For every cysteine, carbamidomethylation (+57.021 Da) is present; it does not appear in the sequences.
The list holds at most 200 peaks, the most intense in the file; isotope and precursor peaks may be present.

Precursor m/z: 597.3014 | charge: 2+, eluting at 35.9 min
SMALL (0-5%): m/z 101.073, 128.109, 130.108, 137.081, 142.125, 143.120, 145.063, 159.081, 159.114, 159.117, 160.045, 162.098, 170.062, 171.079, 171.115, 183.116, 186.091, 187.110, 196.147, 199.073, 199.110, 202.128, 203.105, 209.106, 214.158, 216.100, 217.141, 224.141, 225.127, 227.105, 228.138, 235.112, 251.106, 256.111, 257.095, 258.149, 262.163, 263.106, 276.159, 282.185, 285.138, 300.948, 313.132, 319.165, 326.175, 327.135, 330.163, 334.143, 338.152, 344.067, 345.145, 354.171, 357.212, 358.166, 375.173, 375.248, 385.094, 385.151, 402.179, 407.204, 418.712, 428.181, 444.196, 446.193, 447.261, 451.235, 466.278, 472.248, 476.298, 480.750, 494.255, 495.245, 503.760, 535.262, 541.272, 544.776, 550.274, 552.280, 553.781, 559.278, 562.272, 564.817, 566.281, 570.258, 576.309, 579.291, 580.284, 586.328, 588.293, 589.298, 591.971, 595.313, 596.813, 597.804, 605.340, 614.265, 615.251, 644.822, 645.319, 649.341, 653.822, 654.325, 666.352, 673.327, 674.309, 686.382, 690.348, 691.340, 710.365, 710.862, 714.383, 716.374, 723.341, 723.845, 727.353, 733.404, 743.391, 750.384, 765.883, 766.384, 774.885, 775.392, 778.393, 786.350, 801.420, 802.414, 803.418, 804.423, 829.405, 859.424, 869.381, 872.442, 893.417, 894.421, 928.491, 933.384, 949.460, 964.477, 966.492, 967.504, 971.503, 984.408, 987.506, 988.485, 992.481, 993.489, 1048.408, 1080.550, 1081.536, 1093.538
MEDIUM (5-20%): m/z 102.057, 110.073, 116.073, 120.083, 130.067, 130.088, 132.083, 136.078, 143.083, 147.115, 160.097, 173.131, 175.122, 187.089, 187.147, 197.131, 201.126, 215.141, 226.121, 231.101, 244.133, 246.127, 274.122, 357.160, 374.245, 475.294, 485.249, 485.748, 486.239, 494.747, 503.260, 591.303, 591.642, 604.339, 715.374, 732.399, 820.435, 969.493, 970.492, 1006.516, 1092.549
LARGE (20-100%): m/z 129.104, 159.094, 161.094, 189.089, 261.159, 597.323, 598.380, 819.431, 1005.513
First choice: TSWSQETLNK (0.99)
PTMs: none
Elemental formula: C51H80N14O19
Calculated mass: 1192.5724 Da
Share of listed intensity explained: 53%
Bonds covered: 9 of 9
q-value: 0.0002
Protein's organism: Carnobacterium maltaromaticum
Precursor neutral mass: 1192.588 Da
Order not shown by the fragments: none
Peak labels:
147.115 → y1
261.159 → y2
374.245 → y3
475.294 → y4
604.339 → y5
732.399 → y6
819.431 → y7
1005.513 → y8
503.260 → y8(2+)
1092.549 → y9
189.089 → b2
375.173 → b3
129.104 → y1-18
130.088 → y1-17
244.133 → y2-17
586.328 → y5-18
714.383 → y6-18
715.374 → y6-17
801.420 → y7-18
987.506 → y8-18
988.485 → y8-17
494.255 → y8-18(2+)
494.747 → y8-17(2+)
171.079 → b2-18
357.160 → b3-18
444.196 → b4-18
161.094 → a2
588.293 → precursor-18(2+)
203.105 → ET-28 internal
216.100 → SQ internal
228.138 → LN internal
231.101 → ET internal
246.127 → SW-28 internal
256.111 → SW-18 internal
274.122 → SW internal
327.135 → SQE-18 internal
345.145 → SQE internal
446.193 → SQET internal
472.248 → QETL internal
101.073 → imm Q
102.057 → imm E
159.094 → imm W
130.108 → y1-18 M+1
162.098 → a2 M+1
262.163 → y2 M+1
358.166 → b3-18 M+1
375.248 → y3 M+1
476.298 → y4 M+1
495.245 → y8-17(2+) M+1
503.760 → y8(2+) M+1
605.340 → y5 M+1
716.374 → y6-17 M+1
733.404 → y6 M+1
820.435 → y7 M+1
1006.516 → y8 M+1
Further peaks fit a co-eluting peptide: ITESDYNYINEKGDK (3+, m/z 596.95): b2 215.141, y3 319.165, y4 447.261, y5 576.309, y6 690.348, y9 1080.550

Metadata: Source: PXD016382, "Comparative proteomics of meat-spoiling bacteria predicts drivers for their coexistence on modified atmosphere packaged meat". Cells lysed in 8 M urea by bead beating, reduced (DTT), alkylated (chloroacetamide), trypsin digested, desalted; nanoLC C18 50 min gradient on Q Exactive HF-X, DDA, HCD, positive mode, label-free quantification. Sample details: material: bacterial cells; medium: meat simulation medium; time: exponential growth phase. Cleaved with trypsin. Fragmentation: HCD; instrument: Q Exactive HF-X.